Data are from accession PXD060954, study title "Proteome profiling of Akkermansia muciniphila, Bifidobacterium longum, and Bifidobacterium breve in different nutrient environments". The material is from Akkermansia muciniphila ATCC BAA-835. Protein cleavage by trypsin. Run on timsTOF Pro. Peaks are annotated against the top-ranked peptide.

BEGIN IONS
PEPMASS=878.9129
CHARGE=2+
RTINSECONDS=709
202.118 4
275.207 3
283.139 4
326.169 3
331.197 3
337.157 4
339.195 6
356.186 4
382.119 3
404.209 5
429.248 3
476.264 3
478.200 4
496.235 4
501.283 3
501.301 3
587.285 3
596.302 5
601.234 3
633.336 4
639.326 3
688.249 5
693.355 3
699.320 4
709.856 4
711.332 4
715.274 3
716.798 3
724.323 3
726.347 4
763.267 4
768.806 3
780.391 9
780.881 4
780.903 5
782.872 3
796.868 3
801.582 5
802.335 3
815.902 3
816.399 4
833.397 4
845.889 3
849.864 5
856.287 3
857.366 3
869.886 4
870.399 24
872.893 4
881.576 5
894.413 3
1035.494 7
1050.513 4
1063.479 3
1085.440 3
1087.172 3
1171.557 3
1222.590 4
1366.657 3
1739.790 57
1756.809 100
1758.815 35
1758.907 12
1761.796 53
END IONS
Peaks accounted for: y(2)+ (275.207), y(4)+ (501.301), y(9)+ (1171.557), b(13)-H2O++ (796.868), a(2)+ (202.118), p-NH3++ (870.399)
Top hit: QTVQEC[+57.0215]AFYEPEKK
Posterior probability: 0.60